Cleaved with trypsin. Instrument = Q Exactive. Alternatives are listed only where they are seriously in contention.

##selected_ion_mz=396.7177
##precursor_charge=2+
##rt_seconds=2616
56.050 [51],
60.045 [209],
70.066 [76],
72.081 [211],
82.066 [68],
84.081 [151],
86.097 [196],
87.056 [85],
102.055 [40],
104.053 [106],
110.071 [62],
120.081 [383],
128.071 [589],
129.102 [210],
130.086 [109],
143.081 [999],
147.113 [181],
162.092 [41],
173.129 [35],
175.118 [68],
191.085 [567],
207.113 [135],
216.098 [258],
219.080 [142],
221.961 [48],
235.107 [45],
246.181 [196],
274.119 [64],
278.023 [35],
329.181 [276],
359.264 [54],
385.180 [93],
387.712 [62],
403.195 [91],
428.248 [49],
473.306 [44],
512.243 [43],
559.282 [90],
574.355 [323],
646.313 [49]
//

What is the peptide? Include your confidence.
SMTNIVK
Confidence: 98%
Other candidates: none close

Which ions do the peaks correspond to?
a_1 60.045, immonium V 72.081, immonium K-NH3 84.081, immonium L/I 86.097, immonium N 87.056, immonium M 104.053, y_1-H2O 129.102, y_1-NH3 130.086, y_1 147.113, a_2 191.085, b_2 219.080, y_2 246.181, int. TNI 329.181, y_3 359.264, prec-H2O++ 387.712, int. TNIV 428.248, y_4 473.306, y_5 574.355

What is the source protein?
ESCRT-related protein CHMP1A (CHMP1A, Q8LE58), residues 94 to 100 (other genes whose proteins hold it: 1).

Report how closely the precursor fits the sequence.
Against the calculated m/z of 396.7178, the error is -0.4 ppm.

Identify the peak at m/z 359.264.
It is y_3 at m/z 359.264: the last 3 residues (IVK), charge 1+.